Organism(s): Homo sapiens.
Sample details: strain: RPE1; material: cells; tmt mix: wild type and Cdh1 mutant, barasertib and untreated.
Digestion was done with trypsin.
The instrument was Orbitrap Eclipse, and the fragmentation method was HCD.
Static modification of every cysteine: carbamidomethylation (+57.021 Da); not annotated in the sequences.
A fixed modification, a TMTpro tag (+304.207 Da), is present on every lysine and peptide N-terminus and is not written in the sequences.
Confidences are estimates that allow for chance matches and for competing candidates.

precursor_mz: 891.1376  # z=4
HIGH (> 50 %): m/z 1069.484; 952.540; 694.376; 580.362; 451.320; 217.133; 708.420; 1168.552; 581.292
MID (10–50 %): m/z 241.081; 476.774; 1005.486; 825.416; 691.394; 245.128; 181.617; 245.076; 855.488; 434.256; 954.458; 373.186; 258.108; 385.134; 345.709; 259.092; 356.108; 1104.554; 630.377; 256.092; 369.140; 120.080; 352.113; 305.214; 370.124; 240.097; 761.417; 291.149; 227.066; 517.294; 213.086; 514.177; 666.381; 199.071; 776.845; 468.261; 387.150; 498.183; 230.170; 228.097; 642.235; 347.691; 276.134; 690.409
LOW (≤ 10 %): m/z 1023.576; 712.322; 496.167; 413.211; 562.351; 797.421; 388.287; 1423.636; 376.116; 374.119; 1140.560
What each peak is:
451.320 → y1
580.362 → y2
708.420 → y3
855.488 → y4
952.540 → y5
476.774 → y5 2+
1023.576 → y6
434.256 → b1
581.292 → b2
694.376 → b3
825.416 → b4
954.458 → b5
1069.484 → b6
1168.552 → b7
562.351 → y2-H2O
690.409 → y3-H2O
691.394 → y3-NH3
345.709 → y3-H2O 2+
468.261 → y5-NH3 2+
517.294 → b2-CH4SO
630.377 → b3-CH4SO
761.417 → b4-CH4SO
1005.486 → b6-CH4SO
1104.554 → b7-CH4SO
1423.636 → b10-H3PO4
666.381 → a3
797.421 → a4
1140.560 → a7
217.133 → internal PF-CO
227.066 → internal ED-H2O
240.097 → internal EQ-H2O
241.081 → internal EE-H2O
245.076 → internal ED
245.128 → internal PF
258.108 → internal EQ
259.092 → internal EE
276.134 → internal FQ
356.108 → internal EED-H2O
369.140 → internal EEQ-H2O
373.186 → internal PFQ
374.119 → internal EED
376.116 → internal MED
387.150 → internal EEQ
120.080 → imm. F
305.214 → intact tag
Peptide call: EM[+15.9949]LMEDVGS[+79.9663]EEEQEEEDEAPFQEK, secure
Molecular formula: C133[13C]14H228N29[15N]4O62PS2
Calculated monoisotopic mass: 3560.5233 Da
Mass error: -0.6 ppm